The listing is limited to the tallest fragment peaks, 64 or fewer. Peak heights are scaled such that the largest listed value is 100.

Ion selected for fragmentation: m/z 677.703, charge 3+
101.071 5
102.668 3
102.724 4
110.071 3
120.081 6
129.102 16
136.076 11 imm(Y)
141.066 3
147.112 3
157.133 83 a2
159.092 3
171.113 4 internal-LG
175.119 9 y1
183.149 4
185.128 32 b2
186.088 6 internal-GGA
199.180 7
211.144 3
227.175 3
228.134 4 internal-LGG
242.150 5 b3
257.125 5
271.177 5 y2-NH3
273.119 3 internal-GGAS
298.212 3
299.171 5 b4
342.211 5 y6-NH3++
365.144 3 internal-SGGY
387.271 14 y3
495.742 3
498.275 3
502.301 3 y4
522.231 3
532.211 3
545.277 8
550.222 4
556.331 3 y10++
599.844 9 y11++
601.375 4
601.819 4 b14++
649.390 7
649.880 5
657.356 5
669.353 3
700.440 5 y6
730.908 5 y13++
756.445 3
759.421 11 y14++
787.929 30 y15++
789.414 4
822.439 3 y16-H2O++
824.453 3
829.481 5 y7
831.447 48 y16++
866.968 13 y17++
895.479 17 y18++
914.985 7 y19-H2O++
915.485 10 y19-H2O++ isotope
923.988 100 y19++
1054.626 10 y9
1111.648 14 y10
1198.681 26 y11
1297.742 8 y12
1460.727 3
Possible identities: {"ALGGASGGYVSGPKEVVDVLR": "99%"}
Formula: C89H147N25O29
Matched intensity: 80%
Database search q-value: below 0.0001
Taxon: Akkermansia muciniphila
Residues whose order the peaks leave open: A1-L2, P13-K14, V19-L20

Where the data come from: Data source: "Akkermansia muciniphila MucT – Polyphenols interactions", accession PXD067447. Sample: Akkermansia muciniphila ATCC BAA-835. Experimental condition: strain: MucT (ATCC BAA-835); material: cells; medium: basal medium; treatment: vehicle control; time: 21 h. Enzyme: trypsin. Fragment spectra were generated by HCD and measured on Orbitrap Exploris 480.